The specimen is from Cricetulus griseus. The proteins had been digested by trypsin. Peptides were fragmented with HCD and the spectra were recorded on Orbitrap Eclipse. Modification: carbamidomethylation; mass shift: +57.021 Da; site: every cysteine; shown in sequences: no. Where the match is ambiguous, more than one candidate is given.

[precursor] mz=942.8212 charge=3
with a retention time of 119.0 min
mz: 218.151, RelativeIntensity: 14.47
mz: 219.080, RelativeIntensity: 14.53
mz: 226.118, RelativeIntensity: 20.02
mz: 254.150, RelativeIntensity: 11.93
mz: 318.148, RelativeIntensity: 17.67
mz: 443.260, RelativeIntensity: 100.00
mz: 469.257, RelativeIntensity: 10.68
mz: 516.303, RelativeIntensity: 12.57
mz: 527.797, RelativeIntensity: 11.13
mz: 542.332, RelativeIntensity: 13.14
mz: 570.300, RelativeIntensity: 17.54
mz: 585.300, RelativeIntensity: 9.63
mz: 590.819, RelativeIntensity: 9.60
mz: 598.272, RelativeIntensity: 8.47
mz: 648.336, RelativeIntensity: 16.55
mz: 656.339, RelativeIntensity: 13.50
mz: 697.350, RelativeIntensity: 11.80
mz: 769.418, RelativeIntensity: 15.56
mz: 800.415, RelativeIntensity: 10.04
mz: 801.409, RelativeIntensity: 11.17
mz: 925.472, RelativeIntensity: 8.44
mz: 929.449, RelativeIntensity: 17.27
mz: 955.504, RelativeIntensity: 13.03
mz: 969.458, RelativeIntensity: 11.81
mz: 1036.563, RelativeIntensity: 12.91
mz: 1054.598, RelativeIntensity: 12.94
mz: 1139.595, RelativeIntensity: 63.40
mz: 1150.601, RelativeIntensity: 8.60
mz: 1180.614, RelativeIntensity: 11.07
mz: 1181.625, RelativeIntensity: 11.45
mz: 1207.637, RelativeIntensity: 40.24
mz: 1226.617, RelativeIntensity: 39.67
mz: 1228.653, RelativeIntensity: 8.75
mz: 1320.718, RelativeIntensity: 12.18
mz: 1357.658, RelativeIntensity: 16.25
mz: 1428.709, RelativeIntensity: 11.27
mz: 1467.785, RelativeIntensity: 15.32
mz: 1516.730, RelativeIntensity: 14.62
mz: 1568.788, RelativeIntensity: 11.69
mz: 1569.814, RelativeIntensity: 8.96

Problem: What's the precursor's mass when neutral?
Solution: 2825.442 Da, which is the difference m/z − 1.00728 multiplied by 3.

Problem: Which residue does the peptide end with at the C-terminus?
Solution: Residue: lysine (K).

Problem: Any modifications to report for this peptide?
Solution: No, none.

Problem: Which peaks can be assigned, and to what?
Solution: 218.151 is y2, 443.260 is y4, 542.332 is y5, 800.415 is y7, 929.449 is y8, 1139.595 is y10, 570.300 is y10 2+, 1226.617 is y11, 1357.658 is y12, 1428.709 is y13, 585.300 is b6, 656.339 is b7, 769.418 is b8, 955.504 is b10, 1054.598 is b11, 254.150 is b3-H2O, 1036.563 is b11-H2O, 1180.614 is b13-H2O, 1181.625 is b13-NH3, 219.080 is internal-MS, 226.118 is internal-PQ, 598.272 is internal-PLEEE

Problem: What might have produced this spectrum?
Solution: LSAQGQAISVVGSLSAMSPLEEEVPQAK - secure, 99%